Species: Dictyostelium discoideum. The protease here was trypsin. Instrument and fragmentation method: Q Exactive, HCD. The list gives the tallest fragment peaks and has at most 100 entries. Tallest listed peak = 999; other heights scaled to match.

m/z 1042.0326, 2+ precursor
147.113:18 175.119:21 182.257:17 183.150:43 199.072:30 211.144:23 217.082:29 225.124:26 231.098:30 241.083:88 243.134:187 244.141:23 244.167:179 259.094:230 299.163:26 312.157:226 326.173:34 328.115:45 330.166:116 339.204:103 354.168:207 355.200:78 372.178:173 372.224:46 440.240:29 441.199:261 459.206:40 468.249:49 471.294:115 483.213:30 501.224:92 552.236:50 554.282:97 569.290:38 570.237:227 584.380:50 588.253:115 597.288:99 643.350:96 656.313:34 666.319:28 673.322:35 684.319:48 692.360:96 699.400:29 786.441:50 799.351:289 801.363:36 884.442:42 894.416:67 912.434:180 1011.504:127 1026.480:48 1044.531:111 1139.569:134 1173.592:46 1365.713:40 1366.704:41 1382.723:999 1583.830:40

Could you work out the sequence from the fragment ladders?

The precursor has m/z 1042.0326 and charge 2+, which gives a neutral mass of 2082.051 Da.

y-ion series, C-terminus onward, starting at 19.018 (water plus a proton):
y1 147.113: +128.095 = K
y2 244.167: +97.054 = P
y3 372.224: +128.057 = Q
y4 471.294: +99.070 = V
y5 584.380: +113.086 = L/I
y6 699.400: +115.020 = D
y7 786.441: +87.041 = S
y9 1044.531: +258.090 = possibly E + E
y? 1382.723: +338.192 = a gap, not read here
Delta mass, final y ion to intact peptide (MH+): 700.33 = a gap, not read here

b series, N-terminal residue first, counted from a proton (1.007):
b2 259.094: +258.087 = possibly E + E
b3 372.178: +113.084 = L/I
b4 501.224: +129.046 = E
b5 588.253: +87.029 = S

Given the precursor mass, the b ion at 588.253 and the y ion at 1382.723 break bonds that are 113.09 apart: L/I

So far the sequence reads {258.087}LESL{338.192}{258.090}SDLVQPK, with masses in place of the unread parts. L = Leu or Ile.

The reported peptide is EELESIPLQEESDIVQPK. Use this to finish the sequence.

The gap of 258.087 is EE, calculated 258.085.
The gap of 338.192 is PLQ, calculated 338.195.
The gap of 258.090 is EE, calculated 258.085.
Calculated mass 2082.037 Da; observed 2082.051 Da.

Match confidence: 99%
Annotated peaks: [(147.113, "y1"), (183.150, "internal IP-CO"), (199.072, "internal ES-H2O"), (211.144, "internal IP"), (217.082, "internal ES"), (225.124, "internal EL-H2O"), (231.098, "a2"), (241.083, "b2-H2O"), (243.134, "internal EL"), (244.167, "y2"), (259.094, "b2"), (312.157, "internal LES-H2O"), (330.166, "internal LES"), (339.204, "internal PLQ"), (354.168, "b3-H2O"), (355.200, "y3-NH3"), (372.178, "b3"), (372.224, "y3"), (468.249, "internal PLQE"), (471.294, "y4"), (483.213, "b4-H2O"), (501.224, "b4"), (570.237, "b5-H2O"), (584.380, "y5"), (588.253, "b5"), (597.288, "internal PLQEE"), (684.319, "internal PLQEES"), (699.400, "y6"), (786.441, "y7"), (1044.531, "y9"), (1365.713, "y12-NH3"), (1382.723, "y12")]